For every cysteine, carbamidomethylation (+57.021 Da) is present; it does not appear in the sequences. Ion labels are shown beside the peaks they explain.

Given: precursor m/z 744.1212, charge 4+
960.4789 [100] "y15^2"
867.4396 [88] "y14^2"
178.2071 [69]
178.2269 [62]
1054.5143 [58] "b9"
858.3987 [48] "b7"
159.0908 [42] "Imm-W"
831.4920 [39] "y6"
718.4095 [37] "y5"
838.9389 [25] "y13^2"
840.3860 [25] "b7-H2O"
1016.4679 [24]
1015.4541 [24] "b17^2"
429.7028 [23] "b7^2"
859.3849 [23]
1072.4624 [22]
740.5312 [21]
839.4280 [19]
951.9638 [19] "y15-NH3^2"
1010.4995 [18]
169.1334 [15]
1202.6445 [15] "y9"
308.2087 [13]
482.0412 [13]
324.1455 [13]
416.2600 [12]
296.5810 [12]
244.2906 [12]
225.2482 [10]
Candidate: FVIHCNSPVWGADKCEELLEK[+114.0429]TVK (prob. 80%); alternatively FVIHCNSPVWGADKCEELLEKTVK[+114.0429] (prob. 5%)
The site of the modification is ambiguous.

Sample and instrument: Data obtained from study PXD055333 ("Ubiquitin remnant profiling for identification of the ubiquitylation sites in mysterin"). Material from Homo sapiens was analysed. The sample: strain: HEK293T; material: cells; genotype: mysterin RING finger and ATPase mutant (H4014N/K2426A/K2775A) overexpression; extract: K-ε-GG ubiquitin remnant peptide enrichment. Cleaved with trypsin. Instrument used: Orbitrap Fusion Lumos. Fragmentation used: HCD.